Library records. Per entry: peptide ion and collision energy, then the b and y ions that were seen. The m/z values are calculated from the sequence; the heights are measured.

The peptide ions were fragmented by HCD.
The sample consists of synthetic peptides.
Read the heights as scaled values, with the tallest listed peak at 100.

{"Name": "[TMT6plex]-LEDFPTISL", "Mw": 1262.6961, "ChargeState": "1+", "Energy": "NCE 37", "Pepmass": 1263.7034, "mz": [219.134, 343.254, 472.297, 530.318, 587.324, 734.392, 831.445, 932.493], "intensity": [2.0, 13.0, 15.0, 1.0, 100.0, 16.0, 5.0, 6.0], "ann": ["y2", "b1", "b2", "y5", "b3", "b4", "b5", "b6"]}

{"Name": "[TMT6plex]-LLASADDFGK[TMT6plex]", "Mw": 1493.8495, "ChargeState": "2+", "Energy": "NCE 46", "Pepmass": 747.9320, "mz": [343.254, 376.276, 433.297, 456.338, 527.375, 580.366, 614.407, 685.445, 695.393, 800.472, 810.419, 881.457, 915.498, 968.489, 1039.526, 1152.610], "intensity": [100.0, 15.0, 20.0, 46.0, 23.0, 22.0, 11.0, 2.0, 9.0, 6.0, 3.0, 2.0, 8.0, 3.0, 2.0, 1.0], "ann": ["b1", "y1", "y2", "b2", "b3", "y3", "b4", "b5", "y4", "b6", "y5", "y6", "b7", "y7", "y8", "y9"]}

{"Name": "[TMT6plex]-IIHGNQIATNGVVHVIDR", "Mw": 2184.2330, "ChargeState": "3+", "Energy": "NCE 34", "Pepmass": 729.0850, "mz": [175.119, 290.146, 297.202, 320.182, 325.713, 343.254, 369.716, 382.734, 403.230, 446.764, 447.761, 456.338, 502.298, 503.306, 504.783, 538.824, 555.307, 589.348, 590.825, 593.397, 639.357, 646.370, 647.367, 650.419, 674.880, 724.415, 738.426, 764.462, 773.949, 837.494, 842.478, 892.520, 894.516, 1005.604, 1006.068, 1008.559, 1076.641, 1109.606, 1180.643, 1293.727, 1447.822], "intensity": [11.0, 2.0, 6.0, 6.0, 7.0, 9.0, 3.0, 33.0, 6.0, 100.0, 6.0, 12.0, 7.0, 24.0, 2.0, 15.0, 3.0, 2.0, 2.0, 10.0, 16.0, 3.0, 1.0, 4.0, 13.0, 3.0, 16.0, 7.0, 1.0, 4.0, 2.0, 7.0, 12.0, 3.0, 1.0, 12.0, 2.0, 19.0, 24.0, 4.0, 1.0], "ann": ["y1", "y2", "b3^2", "y5^2", "b4^2", "b1", "y6^2", "b5^2", "y3", "b6^2", "y8^2", "b2", "y4", "b7^2", "y9^2", "b8^2", "y10^2", "b9^2", "y11^2", "b3", "y5", "b10^2", "y12^2", "b4", "b11^2", "b12^2", "y6", "b5", "b13^2", "y7", "b14^2", "b6", "y8", "b7", "b17^2", "y9", "b8", "y10", "y11", "y12", "b12"]}

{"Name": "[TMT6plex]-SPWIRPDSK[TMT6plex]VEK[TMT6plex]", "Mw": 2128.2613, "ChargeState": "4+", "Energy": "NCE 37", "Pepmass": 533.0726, "mz": [253.163, 317.202, 376.276, 420.924, 435.263, 472.957, 481.326, 505.318, 510.652, 524.842, 541.303, 582.355, 585.338, 600.334, 604.387, 605.029, 630.882, 713.418, 907.040], "intensity": [7.0, 23.0, 17.0, 8.0, 27.0, 3.0, 4.0, 19.0, 2.0, 82.0, 72.0, 9.0, 12.0, 40.0, 7.0, 30.0, 100.0, 9.0, 3.0], "ann": ["y2^2", "b1", "y1", "y7^3", "b5^2", "y8^3", "y4^2", "y2", "y9^3", "y5^2", "b7^2", "y6^2", "b11^3", "b3", "y3", "y11^3", "y7^2", "b4", "y11^2"]}